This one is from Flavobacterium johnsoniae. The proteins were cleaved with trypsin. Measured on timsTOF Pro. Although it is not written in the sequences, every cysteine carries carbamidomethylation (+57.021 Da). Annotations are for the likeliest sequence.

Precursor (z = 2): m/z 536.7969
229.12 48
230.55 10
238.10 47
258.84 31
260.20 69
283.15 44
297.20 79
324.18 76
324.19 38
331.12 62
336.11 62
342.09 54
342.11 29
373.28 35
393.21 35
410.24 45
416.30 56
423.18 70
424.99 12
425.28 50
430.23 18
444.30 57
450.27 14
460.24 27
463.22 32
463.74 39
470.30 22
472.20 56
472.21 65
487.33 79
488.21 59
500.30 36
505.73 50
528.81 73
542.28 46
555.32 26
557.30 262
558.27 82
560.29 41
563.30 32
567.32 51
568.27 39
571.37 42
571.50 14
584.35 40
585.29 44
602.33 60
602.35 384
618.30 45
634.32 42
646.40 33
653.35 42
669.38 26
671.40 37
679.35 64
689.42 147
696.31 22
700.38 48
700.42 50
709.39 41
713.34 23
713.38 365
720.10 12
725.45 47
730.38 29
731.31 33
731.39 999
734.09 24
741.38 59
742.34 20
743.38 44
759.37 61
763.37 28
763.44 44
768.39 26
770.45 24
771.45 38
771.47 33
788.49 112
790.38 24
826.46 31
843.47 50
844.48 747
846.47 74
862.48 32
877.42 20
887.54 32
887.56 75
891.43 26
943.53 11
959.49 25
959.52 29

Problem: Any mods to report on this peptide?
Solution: No modifications to list.

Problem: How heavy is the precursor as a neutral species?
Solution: Evaluating 2 × (m/z − 1.00728) gives 1071.579 Da.

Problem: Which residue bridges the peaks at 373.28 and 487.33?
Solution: For a gap of 114.05, the match is asparagine (N), with residue mass 114.04.

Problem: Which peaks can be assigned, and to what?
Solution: 260.20 y2, 373.28 y3, 487.33 y4, 602.35 y5, 731.39 y6, 844.48 y7, 943.53 y8, 229.12 b2, 470.30 y4-NH3, 713.38 y6-H2O, 826.46 y7-H2O, 324.19 b3-H2O, 568.27 b5-H2O, 472.20 int(IEDN)

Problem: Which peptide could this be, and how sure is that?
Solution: EVIEDNLLK (confidence 99%)

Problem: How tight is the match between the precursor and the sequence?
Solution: Expected m/z 536.7979; deviation -1.8 ppm.